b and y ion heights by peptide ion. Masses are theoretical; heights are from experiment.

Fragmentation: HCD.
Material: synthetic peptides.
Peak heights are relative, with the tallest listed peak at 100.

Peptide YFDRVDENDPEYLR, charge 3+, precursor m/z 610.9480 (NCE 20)
(175.119 2.00) (y1);
(288.203 4.00) (y2);
(311.139 14.00) (b2);
(339.184 100.00) (y5(2+));
(341.171 1.00) (b5(2+));
(396.698 15.00) (y6(2+));
(398.685 4.00) (b6(2+));
(451.266 10.00) (y3);
(453.719 3.00) (y7(2+));
(463.206 6.00) (b7(2+));
(518.241 2.00) (y8(2+));
(520.228 12.00) (b8(2+));
(575.754 1.00) (y9(2+));
(577.741 99.02) (b9(2+));
(580.309 10.00) (y4);
(582.267 2.00) (b4);
(626.267 2.00) (b10(2+));
(677.362 97.02) (y5);
(681.336 4.00) (b5);
(690.789 3.00) (b11(2+));
(703.339 2.00) (y11(2+));
(760.852 47.00) (y12(2+));
(792.389 11.00) (y6);
(796.362 6.00) (b6);
(834.387 18.99) (y13(2+));
(906.432 4.00) (y7);
(925.405 10.00) (b7);
(1039.448 6.00) (b8);
(1154.475 34.01) (b9)

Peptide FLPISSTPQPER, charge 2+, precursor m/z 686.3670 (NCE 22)
(261.160 5.00) (b2);
(358.213 2.00) (b3);
(401.214 2.00) (y3);
(471.297 2.00) (b4);
(556.291 100.00) (y10(2+));
(558.329 2.00) (b5);
(612.833 1.00) (y11(2+));
(626.326 11.00) (y5);
(727.373 3.00) (y6);
(746.408 2.00) (b7);
(814.405 4.00) (y7);
(901.437 10.00) (y8);
(1014.521 1.00) (y9);
(1111.574 10.00) (y10)

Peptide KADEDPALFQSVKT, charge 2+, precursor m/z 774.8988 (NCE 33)
(200.139 18.18) (b2);
(248.160 100.00) (y2);
(315.166 30.29) (b3);
(347.229 9.09) (y3);
(420.709 6.06) (b8(2+));
(434.261 21.21) (y4);
(444.209 18.18) (b4);
(494.243 6.06) (b9(2+));
(559.236 75.74) (b5);
(562.320 12.12) (y5);
(601.788 9.09) (b11(2+));
(709.388 18.18) (y6);
(727.326 27.27) (b7);
(822.472 6.06) (y7);
(840.410 60.58) (b8);
(987.478 24.24) (b9);
(990.562 36.35) (y9);
(1105.589 6.06) (y10);
(1115.537 9.09) (b10);
(1202.569 9.09) (b11);
(1301.637 3.03) (b12)

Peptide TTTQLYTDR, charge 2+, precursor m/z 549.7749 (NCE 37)
(175.119 32.01) (y1);
(203.103 26.00) (b2);
(277.632 2.00) (y4(2+));
(290.146 8.00) (y2);
(391.194 29.00) (y3);
(432.209 2.00) (b4);
(545.293 1.00) (b5);
(554.257 87.99) (y4);
(667.341 100.00) (y5);
(795.400 42.99) (y6);
(896.447 72.02) (y7);
(997.495 6.00) (y8)

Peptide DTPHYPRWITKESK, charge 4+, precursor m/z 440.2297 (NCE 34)
(147.113 84.28) (y1);
(217.082 44.29) (b2);
(234.145 70.02) (y2);
(363.187 21.42) (y3);
(382.221 7.14) (y9(3+));
(436.575 10.00) (y10(3+));
(482.261 100.00) (y11(3+));
(491.282 14.28) (y4);
(514.612 84.28) (y12(3+));
(572.827 48.56) (y9(2+));
(592.330 10.00) (y5);
(654.359 79.98) (y10(2+));
(698.362 5.71) (b11(2+));
(705.414 4.28) (y6);
(722.888 34.28) (y11(2+));
(1144.647 2.86) (y9)

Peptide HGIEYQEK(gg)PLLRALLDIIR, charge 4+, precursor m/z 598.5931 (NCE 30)
(175.119 2.00) (y1);
(195.088 2.00) (b2);
(308.172 2.00) (b3);
(401.287 5.00) (y3);
(431.619 5.00) (y11(3+));
(437.214 11.00) (b4);
(512.331 5.00) (y12(3+));
(516.314 2.00) (y4);
(541.856 3.00) (y9(2+));
(550.262 7.00) (b8(2+));
(555.345 2.00) (y13(3+));
(598.398 4.00) (y10(2+));
(600.278 11.00) (b5);
(646.924 100.00) (y11(2+));
(652.386 1.00) (y15(3+));
(728.336 7.00) (b6);
(752.102 1.00) (y18(3+));
(767.993 12.00) (y12(2+));
(832.515 20.00) (y13(2+));
(857.379 8.00) (b7);
(896.544 3.00) (y14(2+));
(1099.517 1.00) (b8)

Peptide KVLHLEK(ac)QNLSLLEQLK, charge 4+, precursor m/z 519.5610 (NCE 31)
(147.113 5.00) (y1);
(260.197 5.00) (y2);
(315.695 10.00) (y5(2+));
(340.206 2.00) (b8(3+));
(341.255 2.00) (b3);
(372.237 5.00) (y6(2+));
(378.221 17.00) (b9(3+));
(388.255 13.00) (y3);
(415.915 20.00) (b10(3+));
(444.926 5.00) (b11(3+));
(445.777 15.00) (b7(2+));
(478.314 10.00) (b4);
(509.806 35.01) (b8(2+));
(517.298 37.99) (y4);
(566.827 100.00) (b9(2+));
(591.398 4.00) (b5);
(623.369 16.00) (b10(2+));
(630.382 79.98) (y5);
(666.885 12.00) (b11(2+));
(720.440 8.00) (b6);
(743.466 64.01) (y6);
(830.498 89.01) (y7);
(890.546 11.00) (b7);
(1018.604 3.00) (b8)

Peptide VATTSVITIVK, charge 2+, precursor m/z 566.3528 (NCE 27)
(147.113 11.00) (y1);
(171.113 75.00) (b2);
(246.181 9.00) (y2);
(272.160 18.99) (b3);
(359.265 5.00) (y3);
(373.208 2.00) (b4);
(430.776 3.00) (y8(2+));
(460.240 2.00) (b5);
(460.313 16.00) (y4);
(481.300 14.00) (y9(2+));
(559.309 2.00) (b6);
(573.397 26.00) (y5);
(672.465 25.00) (y6);
(759.497 73.00) (y7);
(860.545 50.98) (y8);
(961.593 100.00) (y9);
(1032.630 29.00) (y10)

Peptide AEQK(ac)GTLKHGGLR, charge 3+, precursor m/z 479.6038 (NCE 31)
(175.119 11.00) (y1);
(201.087 45.00) (b2);
(270.156 43.99) (y5(2+));
(329.146 7.00) (b3);
(334.204 8.00) (y6(2+));
(345.224 7.00) (y3);
(390.746 12.00) (y7(2+));
(402.246 60.99) (y4);
(441.269 9.00) (y8(2+));
(469.780 96.00) (y9(2+));
(499.251 6.00) (b4);
(539.305 87.99) (y5);
(554.833 100.00) (y10(2+));
(618.862 49.00) (y11(2+));
(667.400 24.00) (y6);
(683.383 14.00) (y12(2+));
(780.484 10.00) (y7);
(938.553 24.00) (y9)